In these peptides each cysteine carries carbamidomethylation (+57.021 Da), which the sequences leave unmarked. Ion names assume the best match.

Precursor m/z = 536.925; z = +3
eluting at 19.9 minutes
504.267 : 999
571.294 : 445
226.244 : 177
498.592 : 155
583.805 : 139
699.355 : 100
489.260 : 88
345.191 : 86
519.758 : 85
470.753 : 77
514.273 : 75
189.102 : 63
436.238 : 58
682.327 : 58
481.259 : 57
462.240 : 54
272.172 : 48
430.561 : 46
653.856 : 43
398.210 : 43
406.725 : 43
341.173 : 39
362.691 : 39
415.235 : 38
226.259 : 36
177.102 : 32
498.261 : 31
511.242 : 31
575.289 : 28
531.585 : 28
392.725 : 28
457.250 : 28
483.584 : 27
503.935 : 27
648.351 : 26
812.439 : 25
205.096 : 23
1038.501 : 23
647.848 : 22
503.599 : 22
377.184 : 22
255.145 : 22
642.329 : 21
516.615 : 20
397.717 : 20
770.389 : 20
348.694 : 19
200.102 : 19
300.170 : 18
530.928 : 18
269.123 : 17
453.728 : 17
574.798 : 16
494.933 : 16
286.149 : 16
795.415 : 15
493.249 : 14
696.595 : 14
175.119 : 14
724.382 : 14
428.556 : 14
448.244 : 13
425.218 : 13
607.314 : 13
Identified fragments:
175.119,y1
200.102,AQ internal
255.145,y2-NH3
269.123,PGN internal
272.172,y2
286.149,y6^2
345.191,b3-H3PO4
377.184,y8-NH3^2
406.725,b8-H3PO4^2
457.250,y4
470.753,b9-H3PO4^2
481.259,y14^3
504.267,precursor-H3PO4^3
511.242,y11-NH3^2
514.273,y5
519.758,y11^2
530.928,precursor-H2O^3
571.294,y6
575.289,y12-NH3^2
583.805,y12^2
647.848,y13^2
648.351,y13^2 13C
682.327,y7-NH3
699.355,y7
770.389,y8
812.439,b8-H3PO4
1038.501,y11
Peptide: S[+79.9663]FKKPGNAQGGGQPR [99%]
Chemical formula: C65H106N23O23P
Explained intensity: 65%
Bond coverage: 11 of 14
Neutral mass: 1607.753 Da

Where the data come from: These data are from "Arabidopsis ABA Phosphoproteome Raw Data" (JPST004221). The sample was prepared from Arabidopsis thaliana. Proteins were cut into peptides with trypsin. Fragmentation: HCD; instrument: Q Exactive.